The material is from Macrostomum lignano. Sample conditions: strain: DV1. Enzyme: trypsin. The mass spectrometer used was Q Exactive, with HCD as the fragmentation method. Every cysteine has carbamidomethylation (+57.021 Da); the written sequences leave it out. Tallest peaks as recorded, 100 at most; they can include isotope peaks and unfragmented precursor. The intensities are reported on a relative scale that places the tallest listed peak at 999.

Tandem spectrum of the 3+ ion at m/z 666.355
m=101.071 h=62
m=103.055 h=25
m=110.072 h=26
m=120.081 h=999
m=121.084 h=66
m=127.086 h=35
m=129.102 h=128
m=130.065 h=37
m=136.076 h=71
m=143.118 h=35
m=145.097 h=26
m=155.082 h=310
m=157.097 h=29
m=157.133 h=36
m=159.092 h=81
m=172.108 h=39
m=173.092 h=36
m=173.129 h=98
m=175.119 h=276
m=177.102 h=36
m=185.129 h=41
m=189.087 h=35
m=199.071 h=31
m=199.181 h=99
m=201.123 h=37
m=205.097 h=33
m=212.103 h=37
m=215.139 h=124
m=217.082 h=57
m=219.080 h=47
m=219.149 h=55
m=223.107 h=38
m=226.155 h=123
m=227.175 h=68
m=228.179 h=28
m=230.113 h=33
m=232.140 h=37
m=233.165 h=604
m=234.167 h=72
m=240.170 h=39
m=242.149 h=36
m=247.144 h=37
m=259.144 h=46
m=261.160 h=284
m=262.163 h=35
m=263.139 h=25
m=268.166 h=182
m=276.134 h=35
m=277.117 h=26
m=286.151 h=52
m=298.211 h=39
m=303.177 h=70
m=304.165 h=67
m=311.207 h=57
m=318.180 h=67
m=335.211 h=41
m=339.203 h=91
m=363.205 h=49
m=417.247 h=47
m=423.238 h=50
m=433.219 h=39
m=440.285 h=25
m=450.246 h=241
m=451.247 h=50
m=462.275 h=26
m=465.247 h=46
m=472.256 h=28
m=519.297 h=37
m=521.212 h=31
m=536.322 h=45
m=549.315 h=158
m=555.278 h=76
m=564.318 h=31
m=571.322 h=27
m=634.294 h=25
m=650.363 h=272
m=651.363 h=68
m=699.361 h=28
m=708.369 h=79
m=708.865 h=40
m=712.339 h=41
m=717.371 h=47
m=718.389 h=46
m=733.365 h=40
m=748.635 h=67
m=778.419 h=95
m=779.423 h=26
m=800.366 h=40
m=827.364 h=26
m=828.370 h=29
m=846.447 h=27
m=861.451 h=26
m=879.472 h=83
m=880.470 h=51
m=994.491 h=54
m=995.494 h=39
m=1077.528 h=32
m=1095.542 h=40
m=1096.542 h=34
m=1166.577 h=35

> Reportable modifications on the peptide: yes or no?
No, nothing to report.

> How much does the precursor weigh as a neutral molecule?
Result 1996.043 Da; calc: (m/z − 1.00728) × 3.

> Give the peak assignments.
101.07 -> Imm-Q | 120.08 -> Imm-F | 121.08 -> Imm-F iso1 | 127.09 -> internal PG-CO | 129.10 -> internal VG-CO | 145.10 -> internal AT-CO | 155.08 -> internal PG | 157.10 -> internal VG | 157.13 -> internal LA-CO | 173.09 -> internal AT | 173.13 -> internal TV-CO | 175.12 -> y1 | 177.10 -> internal GF-CO | 185.13 -> internal LA | 189.09 -> internal TD-CO | 199.07 -> internal TD-H2O | 201.12 -> internal TV | 205.10 -> internal GF | 212.10 -> internal TQ-H2O | 217.08 -> internal TD | 219.15 -> internal FV-CO | 230.11 -> internal TQ | 233.17 -> a2 | 234.17 -> a2 iso1 | 242.15 -> internal GLA | 247.14 -> internal FV | 261.16 -> b2 | 262.16 -> b2 iso1 | 268.17 -> internal PGL | 276.13 -> internal FQ | 286.15 -> y2-NH3 | 303.18 -> y2 | 304.17 -> internal FVG | 339.20 -> internal PGLA | 417.25 -> b4 | 433.22 -> y3-NH3 | 450.25 -> y3 | 451.25 -> y3 iso1 | 536.32 -> a5 | 549.32 -> y4 | 555.28 -> internal PGLATD | 564.32 -> b5 | 650.36 -> y5 | 651.36 -> y5 iso1 | 708.37 -> y13-H2O(2+) | 708.87 -> y13-H2O(2+) iso1 | 717.37 -> y13(2+) | 718.39 -> b7 | 778.42 -> y6 | 779.42 -> y6 iso1 | 861.45 -> y7-H2O | 879.47 -> y7 | 880.47 -> y7 iso1 | 994.49 -> y8 | 995.49 -> y8 iso1 | 1077.53 -> y9-H2O | 1095.54 -> y9 | 1096.54 -> y9 iso1 | 1166.58 -> y10

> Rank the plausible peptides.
{"LFVGFPGLATDTQTVFQR": "99%"}

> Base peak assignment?
Ion Imm-F is the peak at m/z 120.081: the immonium ion of phenylalanine.

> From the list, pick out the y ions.
y1, y2, y3, y4, y5, y6, y7, y8, y9, y10 and y13.

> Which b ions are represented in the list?
b2, b4, b5 and b7.

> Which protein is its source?
Proteasome subunit beta type-3 (A0A1I8JJQ9), residues 227 to 244 (shared; other genes: 2).